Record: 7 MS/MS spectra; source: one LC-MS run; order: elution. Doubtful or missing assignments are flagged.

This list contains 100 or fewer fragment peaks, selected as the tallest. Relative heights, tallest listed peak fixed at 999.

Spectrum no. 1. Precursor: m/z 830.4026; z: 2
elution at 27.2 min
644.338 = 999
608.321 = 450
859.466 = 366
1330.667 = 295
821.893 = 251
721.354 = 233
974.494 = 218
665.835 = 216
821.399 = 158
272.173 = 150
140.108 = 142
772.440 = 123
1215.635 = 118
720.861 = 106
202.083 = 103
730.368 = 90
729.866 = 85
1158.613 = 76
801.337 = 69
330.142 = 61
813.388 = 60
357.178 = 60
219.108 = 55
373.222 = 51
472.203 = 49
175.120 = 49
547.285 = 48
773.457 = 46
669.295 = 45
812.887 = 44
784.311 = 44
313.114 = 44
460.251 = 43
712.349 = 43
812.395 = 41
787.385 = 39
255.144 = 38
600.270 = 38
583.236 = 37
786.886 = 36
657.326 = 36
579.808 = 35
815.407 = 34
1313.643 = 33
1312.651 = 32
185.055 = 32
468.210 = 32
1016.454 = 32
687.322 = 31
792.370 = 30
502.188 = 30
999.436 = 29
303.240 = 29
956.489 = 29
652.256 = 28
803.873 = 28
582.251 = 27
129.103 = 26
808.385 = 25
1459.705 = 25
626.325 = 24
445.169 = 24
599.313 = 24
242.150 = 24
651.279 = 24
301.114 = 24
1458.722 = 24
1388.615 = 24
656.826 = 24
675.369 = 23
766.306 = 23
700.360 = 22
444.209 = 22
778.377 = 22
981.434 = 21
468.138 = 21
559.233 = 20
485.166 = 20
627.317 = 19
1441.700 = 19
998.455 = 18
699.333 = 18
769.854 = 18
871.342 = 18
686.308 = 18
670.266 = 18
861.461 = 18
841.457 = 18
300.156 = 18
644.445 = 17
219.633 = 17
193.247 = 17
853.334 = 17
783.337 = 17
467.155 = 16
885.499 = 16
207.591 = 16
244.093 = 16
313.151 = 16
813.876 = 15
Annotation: y1 175.120, b2-NH3 185.055, b2 202.083, y2-NH3 255.144, y2 272.173, b3-NH3 313.114, b3 330.142, y3 373.222, y4 460.251, y5 547.285, y6-H2O 626.325, y6-NH3 627.317, y6 644.338, y12-H2O 2+ 656.826, y12-NH3 2+ 657.326, y12 2+ 665.835, b6-NH3 669.295, b6 686.308, y13-H2O 2+ 720.861, y13-NH3 2+ 721.354, y13 2+ 729.866, y13 2+ M+1 730.368, y7 772.440, y14-NH3 2+ 778.377, b7-H2O 783.337, b7-NH3 784.311, y14 2+ 786.886, y14 2+ M+1 787.385, b7 801.337, precursor-H2O 2+ 821.399, precursor-NH3 2+ 821.893, y8-H2O 841.457, y8 859.466, b8-NH3 871.342, y9-H2O 956.489, y9 974.494, b9-H2O 998.455, b9-NH3 999.436, y12-H2O 1312.651, y12-NH3 1313.643, y12 1330.667, b13 1388.615, y13-NH3 1441.700, y13 1458.722
Match: SNQNGK[Carbamidomethyl]DSKPSSTPR 70% / none of these 30%

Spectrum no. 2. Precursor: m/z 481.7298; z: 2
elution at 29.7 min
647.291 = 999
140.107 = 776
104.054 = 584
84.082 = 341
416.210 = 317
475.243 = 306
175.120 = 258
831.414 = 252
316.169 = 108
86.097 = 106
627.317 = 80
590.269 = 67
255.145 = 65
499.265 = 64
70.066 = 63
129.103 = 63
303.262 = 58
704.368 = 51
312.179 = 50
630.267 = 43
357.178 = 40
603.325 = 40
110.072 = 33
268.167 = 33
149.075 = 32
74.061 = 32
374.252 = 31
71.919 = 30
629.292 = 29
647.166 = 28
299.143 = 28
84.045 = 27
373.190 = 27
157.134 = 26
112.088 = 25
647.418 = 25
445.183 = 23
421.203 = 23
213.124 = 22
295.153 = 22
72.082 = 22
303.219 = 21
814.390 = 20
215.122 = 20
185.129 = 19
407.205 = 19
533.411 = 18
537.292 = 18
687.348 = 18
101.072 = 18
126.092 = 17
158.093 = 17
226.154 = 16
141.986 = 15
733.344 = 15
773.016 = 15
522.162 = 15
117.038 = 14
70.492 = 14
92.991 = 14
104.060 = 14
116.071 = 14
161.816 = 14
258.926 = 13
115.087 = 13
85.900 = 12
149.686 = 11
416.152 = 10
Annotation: imm M 104.054, imm H 110.072, imm R-NH3 112.088, y1-NH3 158.093, y1 175.120, y2-NH3 295.153, b2-NH3 299.143, y2 312.179, b2 316.169, K[Propionyl]GD internal 357.178, b3 373.190, y6-H2O 2+ 407.205, y6 2+ 416.210, y3 475.243, y4 590.269, y5-NH3 630.267, y5 647.291, y6-NH3 814.390, y6 831.414
Match: MK[Propionyl]GDYHR 90%
Modifications: propionylation on K2 | Mass error: +1.1 ppm | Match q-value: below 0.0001

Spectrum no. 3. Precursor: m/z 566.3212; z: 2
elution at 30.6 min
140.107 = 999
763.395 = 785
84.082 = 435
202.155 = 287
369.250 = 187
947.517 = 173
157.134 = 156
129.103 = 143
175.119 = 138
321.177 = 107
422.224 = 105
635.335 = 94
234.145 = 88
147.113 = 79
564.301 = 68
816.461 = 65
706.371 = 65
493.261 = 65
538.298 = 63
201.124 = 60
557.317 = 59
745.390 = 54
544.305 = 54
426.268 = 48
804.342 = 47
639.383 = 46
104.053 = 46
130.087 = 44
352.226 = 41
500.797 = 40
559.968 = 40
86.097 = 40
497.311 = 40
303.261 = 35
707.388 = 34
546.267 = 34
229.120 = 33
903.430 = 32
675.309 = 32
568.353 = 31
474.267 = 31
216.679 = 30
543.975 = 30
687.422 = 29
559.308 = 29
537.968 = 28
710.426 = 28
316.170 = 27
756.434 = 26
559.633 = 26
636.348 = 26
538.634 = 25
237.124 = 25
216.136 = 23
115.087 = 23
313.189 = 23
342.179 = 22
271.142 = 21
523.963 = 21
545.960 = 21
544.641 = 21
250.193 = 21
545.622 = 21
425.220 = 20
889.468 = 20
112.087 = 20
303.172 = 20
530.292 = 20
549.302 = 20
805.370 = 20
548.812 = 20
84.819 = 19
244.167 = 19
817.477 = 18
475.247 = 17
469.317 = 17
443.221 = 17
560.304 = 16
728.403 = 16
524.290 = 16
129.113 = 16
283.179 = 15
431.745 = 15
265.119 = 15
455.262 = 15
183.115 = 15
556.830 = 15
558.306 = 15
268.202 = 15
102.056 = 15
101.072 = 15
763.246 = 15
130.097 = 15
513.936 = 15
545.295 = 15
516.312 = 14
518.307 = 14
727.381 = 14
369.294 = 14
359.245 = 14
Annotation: imm K-NH3 84.082, y1-H2O 129.103, y1-NH3 130.087, y1 147.113, a1 157.134, y2-H2O 216.136, y2 234.145, GAAA internal 271.142, K[Propionyl]GA internal 313.189, y3 321.177, b2-NH3 352.226, b2 369.250, y4 422.224, b3 426.268, a4 469.317, y10 2+ 474.267, y5-H2O 475.247, y5 493.261, b4 497.311, precursor-H2O 2+ 557.317, y6 564.301, b5 568.353, y7 635.335, b6 639.383, y8 706.371, b7 710.426, y9-H2O 745.390, y9 763.395, y10 947.517
Match: K[Propionyl]K[Propionyl]GAAAATSSK 90%
Modifications: propionylation on K1 and propionylation on K2 | Mass error: -1.5 ppm | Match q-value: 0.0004

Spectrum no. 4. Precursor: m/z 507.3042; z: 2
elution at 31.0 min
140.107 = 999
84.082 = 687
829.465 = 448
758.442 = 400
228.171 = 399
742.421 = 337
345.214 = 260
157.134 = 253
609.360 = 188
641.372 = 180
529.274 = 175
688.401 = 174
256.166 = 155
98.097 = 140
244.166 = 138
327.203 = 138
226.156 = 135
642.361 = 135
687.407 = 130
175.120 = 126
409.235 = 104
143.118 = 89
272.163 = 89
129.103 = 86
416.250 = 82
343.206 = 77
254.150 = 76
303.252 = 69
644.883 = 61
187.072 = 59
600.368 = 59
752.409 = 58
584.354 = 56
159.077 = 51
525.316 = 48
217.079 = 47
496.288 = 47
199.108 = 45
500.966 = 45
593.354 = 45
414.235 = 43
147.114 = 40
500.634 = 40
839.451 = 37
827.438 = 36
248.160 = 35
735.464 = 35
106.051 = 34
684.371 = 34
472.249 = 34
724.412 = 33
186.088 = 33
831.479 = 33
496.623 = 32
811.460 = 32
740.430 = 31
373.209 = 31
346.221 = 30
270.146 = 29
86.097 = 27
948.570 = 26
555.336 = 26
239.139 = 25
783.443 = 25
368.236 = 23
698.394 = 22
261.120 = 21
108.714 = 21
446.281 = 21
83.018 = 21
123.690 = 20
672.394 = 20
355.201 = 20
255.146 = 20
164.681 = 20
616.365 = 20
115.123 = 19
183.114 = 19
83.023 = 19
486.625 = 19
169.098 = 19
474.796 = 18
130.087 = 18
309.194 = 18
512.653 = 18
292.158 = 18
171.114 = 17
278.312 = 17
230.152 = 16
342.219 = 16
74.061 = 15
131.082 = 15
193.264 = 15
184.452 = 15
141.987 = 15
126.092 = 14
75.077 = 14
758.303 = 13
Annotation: imm T 74.061, imm K-NH3 84.082, y1-H2O 129.103, y1-NH3 130.087, y1 147.114, a1 157.134, b4-NH3 2+ 199.108, a2 228.171, y2-H2O 230.152, b2-NH3 239.139, y2 248.160, b2 256.166, APT internal 270.146, b3-H2O 309.194, b3 327.203, y3 345.214, b4 414.235, y4 416.250, y5 600.368, y6 687.407, y7-H2O 740.430, y7 758.442, y8-H2O 811.460
Match: K[Propionyl]AASK[Propionyl]APTK 90%
Modifications: propionylation on K1 and propionylation on K5 | Mass error: +2.1 ppm | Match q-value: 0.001

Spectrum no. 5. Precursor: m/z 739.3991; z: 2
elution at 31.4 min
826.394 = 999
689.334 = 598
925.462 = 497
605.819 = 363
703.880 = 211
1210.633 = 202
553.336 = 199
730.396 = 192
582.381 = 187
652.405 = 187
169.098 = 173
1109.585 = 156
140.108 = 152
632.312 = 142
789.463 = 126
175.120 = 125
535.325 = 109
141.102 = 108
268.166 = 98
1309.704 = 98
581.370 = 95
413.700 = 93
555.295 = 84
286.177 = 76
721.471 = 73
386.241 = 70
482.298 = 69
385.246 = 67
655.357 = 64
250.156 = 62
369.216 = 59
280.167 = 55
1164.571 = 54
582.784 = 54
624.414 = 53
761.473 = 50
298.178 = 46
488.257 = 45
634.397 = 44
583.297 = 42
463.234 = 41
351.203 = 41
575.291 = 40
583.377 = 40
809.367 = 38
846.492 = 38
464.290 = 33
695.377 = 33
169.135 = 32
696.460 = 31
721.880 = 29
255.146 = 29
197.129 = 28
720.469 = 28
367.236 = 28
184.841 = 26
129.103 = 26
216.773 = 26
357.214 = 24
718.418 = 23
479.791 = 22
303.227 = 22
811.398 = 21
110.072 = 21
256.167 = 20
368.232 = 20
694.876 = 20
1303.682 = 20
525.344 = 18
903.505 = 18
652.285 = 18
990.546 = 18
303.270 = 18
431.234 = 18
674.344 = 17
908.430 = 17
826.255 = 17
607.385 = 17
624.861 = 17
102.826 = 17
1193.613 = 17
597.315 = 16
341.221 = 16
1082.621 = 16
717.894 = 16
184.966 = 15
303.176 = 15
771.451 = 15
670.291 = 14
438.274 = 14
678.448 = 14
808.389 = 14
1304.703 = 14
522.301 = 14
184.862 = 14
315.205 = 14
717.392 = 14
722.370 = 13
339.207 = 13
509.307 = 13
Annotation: imm H 110.072, a2 141.102, b2 169.098, PV-CO internal 169.135, y1 175.120, PV internal 197.129, b3-H2O 250.156, b3 268.166, PVT-H2O internal 280.167, TK[Propionyl] internal 286.177, PVT internal 298.178, y2 303.176, a4 341.221, b4-H2O 351.203, VTK[Propionyl]-H2O internal 367.236, b4 369.216, VTK[Propionyl] internal 385.246, y9 2+ 413.700, y4 431.234, y10 2+ 463.234, PVTK[Propionyl] internal 482.298, y5 488.257, TK[Propionyl]VH internal 522.301, a5 525.344, b5-H2O 535.325, b5 553.336, y11 2+ 555.295, y6 575.291, PVTK[Propionyl]V internal 581.370, y12 2+ 605.819, a6 624.414, y7 632.312, b6-H2O 634.397, b6 652.405, y13 2+ 655.357, y8 689.334, y14-H2O 2+ 694.876, y14-H2O 2+ M+1 695.377, y14 2+ 703.880, precursor-H2O 2+ 730.396, a7 761.473, b7-H2O 771.451, b7 789.463, y9-H2O 808.389, y9-NH3 809.367, y9 826.394, b8 846.492, b9 903.505, y10-NH3 908.430, y10 925.462, b10 990.546, y11 1109.585, y12-NH3 1193.613, y12 1210.633, b14 1303.682, y13 1309.704
Match: APVTK[Propionyl]VHGGSGGAQR 90%
Modifications: propionylation on K5 | Mass error: +2.7 ppm | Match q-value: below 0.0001

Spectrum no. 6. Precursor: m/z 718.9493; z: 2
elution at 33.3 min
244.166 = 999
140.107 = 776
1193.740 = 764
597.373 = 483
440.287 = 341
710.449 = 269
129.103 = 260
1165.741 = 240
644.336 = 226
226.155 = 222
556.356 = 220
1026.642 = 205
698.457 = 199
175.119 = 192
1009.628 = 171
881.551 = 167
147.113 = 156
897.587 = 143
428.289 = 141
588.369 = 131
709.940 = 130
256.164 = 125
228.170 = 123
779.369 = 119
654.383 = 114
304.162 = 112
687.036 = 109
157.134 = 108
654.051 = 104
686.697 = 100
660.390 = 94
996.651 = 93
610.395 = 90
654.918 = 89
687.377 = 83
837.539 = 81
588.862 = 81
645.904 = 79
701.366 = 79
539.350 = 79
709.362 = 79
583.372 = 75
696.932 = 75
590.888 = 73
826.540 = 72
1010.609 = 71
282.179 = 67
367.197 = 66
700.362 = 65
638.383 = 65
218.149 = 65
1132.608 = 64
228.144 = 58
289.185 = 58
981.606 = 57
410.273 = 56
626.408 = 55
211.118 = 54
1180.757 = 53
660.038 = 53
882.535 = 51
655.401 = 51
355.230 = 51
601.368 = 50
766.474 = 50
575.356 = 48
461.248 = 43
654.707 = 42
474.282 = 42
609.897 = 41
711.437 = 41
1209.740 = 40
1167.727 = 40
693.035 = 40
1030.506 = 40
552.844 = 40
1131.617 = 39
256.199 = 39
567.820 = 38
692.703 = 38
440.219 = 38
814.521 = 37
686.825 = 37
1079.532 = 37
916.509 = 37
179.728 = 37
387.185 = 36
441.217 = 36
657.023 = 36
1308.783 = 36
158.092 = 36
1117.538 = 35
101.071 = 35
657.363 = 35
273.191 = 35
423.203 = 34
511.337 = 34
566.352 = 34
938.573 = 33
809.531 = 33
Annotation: y1-H2O 129.103, y1 147.113, b2-NH3 211.118, y2-H2O 226.155, b2 228.144, y2 244.166, y3 428.289, b5 556.356, b10-H2O 2+ 588.369, b10-NH3 2+ 588.862, b10 2+ 597.373, b11 2+ 645.904, precursor-H2O 2+ 709.940, precursor-NH3 2+ 710.449, y6-H2O 766.474, b7 837.539, y7 881.551, b8 938.573, b9 1009.628, a10 1165.741, b10 1193.740, y10 1209.740
Match: ARVTKPK[Propionyl]TAK[Propionyl]PK 85% / none of these 15%
Modifications: propionylation on K7 and propionylation on K10 | Mass error: -2.4 ppm | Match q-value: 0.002

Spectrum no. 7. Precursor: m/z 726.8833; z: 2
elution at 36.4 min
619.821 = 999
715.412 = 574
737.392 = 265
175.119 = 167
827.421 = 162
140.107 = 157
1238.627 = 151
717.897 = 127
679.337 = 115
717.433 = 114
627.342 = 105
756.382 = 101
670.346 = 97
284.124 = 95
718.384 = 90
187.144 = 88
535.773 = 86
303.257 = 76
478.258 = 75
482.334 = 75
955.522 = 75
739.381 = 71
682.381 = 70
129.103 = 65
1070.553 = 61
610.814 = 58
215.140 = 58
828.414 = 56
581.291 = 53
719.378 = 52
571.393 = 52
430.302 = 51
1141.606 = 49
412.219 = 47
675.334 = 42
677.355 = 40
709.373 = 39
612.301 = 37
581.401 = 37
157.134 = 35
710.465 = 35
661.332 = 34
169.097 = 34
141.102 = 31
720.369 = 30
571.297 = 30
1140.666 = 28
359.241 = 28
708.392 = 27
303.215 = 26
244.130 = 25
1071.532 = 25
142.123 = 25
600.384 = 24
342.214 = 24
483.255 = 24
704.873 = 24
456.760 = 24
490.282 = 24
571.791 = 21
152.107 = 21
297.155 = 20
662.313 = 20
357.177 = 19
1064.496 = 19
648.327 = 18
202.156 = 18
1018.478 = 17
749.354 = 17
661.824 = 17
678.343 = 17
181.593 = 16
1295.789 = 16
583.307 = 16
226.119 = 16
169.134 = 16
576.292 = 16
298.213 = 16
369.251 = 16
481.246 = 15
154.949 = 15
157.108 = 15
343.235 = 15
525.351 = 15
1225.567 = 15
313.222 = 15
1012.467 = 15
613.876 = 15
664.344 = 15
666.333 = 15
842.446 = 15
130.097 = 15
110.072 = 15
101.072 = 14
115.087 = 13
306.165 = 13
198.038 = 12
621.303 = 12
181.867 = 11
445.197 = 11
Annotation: imm H 110.072, PA-CO internal 141.102, y1-H2O 157.108, PA internal 169.097, y1 175.119, a2 187.144, b2 215.140, DK internal 244.130, PAD internal 284.124, y2-NH3 342.214, y2 359.241, PADK internal 412.219, y7 2+ 478.258, PADKA internal 483.255, y3 490.282, y8 2+ 535.773, y9 2+ 571.297, y10-H2O 2+ 610.814, PADKAE internal 612.301, y10 2+ 619.821, y4 627.342, y11-H2O 2+ 661.332, y11-NH3 2+ 661.824, y11 2+ 670.346, precursor-NH3 2+ 718.384, y5 756.382, y6 827.421, y7 955.522, y8 1070.553, y10 1238.627
Match: LTPADKAEHMK[Propionyl]R 90%
Modifications: propionylation on K11 | Mass error: -2.4 ppm | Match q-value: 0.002

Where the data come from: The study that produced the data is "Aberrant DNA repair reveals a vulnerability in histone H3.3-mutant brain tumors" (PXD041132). Organism(s): Homo sapiens. Conditions of this sample: strain: U2OS; material: cells (histone gel bands from total extract). Protein cleavage by trypsin. Instrument: Q Exactive HF, HCD.